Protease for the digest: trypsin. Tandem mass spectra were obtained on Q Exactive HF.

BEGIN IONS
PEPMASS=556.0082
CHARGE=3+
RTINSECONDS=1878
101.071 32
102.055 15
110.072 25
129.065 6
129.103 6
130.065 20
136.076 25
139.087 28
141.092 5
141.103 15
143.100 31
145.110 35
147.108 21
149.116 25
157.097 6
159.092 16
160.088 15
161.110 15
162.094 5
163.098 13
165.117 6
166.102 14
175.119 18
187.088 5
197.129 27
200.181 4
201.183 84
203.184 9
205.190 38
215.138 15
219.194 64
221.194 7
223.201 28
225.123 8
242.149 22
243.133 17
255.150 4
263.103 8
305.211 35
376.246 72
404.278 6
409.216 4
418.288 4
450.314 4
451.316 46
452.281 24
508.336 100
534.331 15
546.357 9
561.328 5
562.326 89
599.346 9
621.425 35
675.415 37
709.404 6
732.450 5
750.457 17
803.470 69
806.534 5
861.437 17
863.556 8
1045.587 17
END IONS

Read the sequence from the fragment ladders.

The neutral mass of the precursor (m/z 556.0082, 3+) is 1665.003 Da.

Starting from water plus a proton (19.018), the y series reads from the C-terminus:
y1 451.316: +432.298 = K(+304.21)
y2 508.336: +57.020 = G
y3 621.425: +113.089 = L/I
y4 750.457: +129.032 = E
y5 863.556: +113.099 = L/I
What is left from the last y ion to MH+: 802.45 = a gap, not read here

Series: b; read from: N-terminus; start: a proton (1.007):
b1 376.246: +375.239 = A with the terminal +304.21
b2 562.326: +186.080 = W
b3 675.415: +113.089 = L/I
b4 803.470: +128.055 = Q
b6 1045.587: +242.117 = a gap consistent with E + L/I, or N + Q
Spacing between the final b ion and MH+ minus water: 602.41 = a gap, not read here

The assignment is [+304.2054]-AWLQIELGK[+304.2054], and calculation gives its mass as 1665.008 Da. Caveat: nothing in these steps tells L from I.

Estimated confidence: very strong, 99%
Marked peaks: 101.071: immonium Q; 102.055: immonium E; 159.092: immonium W; 305.211: cleaved tag; 376.246: b1; 451.316: y1; 508.336: y2; 534.331: a2; 562.326: b2; 621.425: y3; 675.415: b3; 732.450: y4-H2O; 750.457: y4; 803.470: b4; 863.556: y5; 1045.587: b6